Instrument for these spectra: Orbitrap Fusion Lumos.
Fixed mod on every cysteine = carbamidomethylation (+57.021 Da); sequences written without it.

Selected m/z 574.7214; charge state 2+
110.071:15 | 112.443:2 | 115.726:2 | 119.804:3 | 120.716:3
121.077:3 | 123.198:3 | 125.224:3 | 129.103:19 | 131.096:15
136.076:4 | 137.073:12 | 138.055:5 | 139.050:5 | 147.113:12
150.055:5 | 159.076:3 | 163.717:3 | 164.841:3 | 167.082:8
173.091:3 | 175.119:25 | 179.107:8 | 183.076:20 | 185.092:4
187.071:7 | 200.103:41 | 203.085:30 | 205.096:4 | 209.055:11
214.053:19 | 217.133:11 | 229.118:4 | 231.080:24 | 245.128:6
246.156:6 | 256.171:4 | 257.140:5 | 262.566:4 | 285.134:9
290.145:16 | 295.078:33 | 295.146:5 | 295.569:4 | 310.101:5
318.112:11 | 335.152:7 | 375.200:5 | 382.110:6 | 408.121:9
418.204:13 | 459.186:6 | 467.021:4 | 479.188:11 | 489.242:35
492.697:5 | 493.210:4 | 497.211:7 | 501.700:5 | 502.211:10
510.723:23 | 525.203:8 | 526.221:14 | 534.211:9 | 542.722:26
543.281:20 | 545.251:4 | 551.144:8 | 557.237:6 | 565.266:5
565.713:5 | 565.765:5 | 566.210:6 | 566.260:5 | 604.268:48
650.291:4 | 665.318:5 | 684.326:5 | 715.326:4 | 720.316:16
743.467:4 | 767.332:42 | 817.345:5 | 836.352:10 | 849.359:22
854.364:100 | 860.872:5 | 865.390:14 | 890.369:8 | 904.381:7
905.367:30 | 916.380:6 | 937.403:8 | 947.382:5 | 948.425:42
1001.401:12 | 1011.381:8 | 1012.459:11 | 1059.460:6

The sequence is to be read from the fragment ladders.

From precursor m/z 574.7214 and charge 2+, the neutral mass comes to 1147.428 Da.

From a start of water plus a proton (19.018), the y ions read from the C-terminal end:
y1 175.119: +156.101 = R
y2 290.145: +115.026 = D
y3 418.204: +128.059 = Q
y4 489.242: +71.038 = A
y5 604.268: +115.026 = D
y6 767.332: +163.064 = Y
y7 854.364: +87.032 = S
y8 1001.401: +147.037 = M(+15.99)
The whole peptide (MH+) lies 147.03 above the last y ion, matching M(+15.99)

b series, read from the N-terminus, starting from a proton (1.007):
b2 295.078: +294.071 = perhaps M(+15.99) + M(+15.99)
b3 382.110: +87.032 = S

M(+15.99)M(+15.99)SYDAQDR matches; calculated mass 1147.427 Da.

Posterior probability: 0.99
Labelled peaks: y1 = 175.119; y2 = 290.145; y3 = 418.204; y4 = 489.242; y4++ = 245.128; y5 = 604.268; y6 = 767.332; y7 = 854.364; y8 = 1001.401; b2 = 295.078; b3 = 382.110; y7-H2O = 836.352; y8-CH4SO = 937.403; b2-CH4SO = 231.080; b3-CH4SO = 318.112; prec-CH4SO++ = 542.722; prec-H2O++ = 565.713; prec-NH3++ = 566.210; Imm-Y = 136.076